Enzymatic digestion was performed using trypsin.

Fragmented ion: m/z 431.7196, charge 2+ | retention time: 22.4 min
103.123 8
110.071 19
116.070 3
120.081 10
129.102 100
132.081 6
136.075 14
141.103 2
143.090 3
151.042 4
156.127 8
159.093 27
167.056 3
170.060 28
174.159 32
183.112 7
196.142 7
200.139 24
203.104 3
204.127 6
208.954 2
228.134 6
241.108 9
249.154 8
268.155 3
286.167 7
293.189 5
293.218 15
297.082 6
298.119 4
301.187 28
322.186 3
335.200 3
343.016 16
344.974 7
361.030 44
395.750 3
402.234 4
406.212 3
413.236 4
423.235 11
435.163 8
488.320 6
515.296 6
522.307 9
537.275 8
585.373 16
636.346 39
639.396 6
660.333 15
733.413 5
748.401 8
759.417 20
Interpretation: NSFTIPSP [40%] or another sequence or form [60%]
Observed mass: 861.425 Da
Fragment assignments: {"116.070": "y(1)", "120.081": "imm(F)", "203.104": "y(2)", "413.236": "y(4)", "660.333": "b(6)", "748.401": "y(7)"}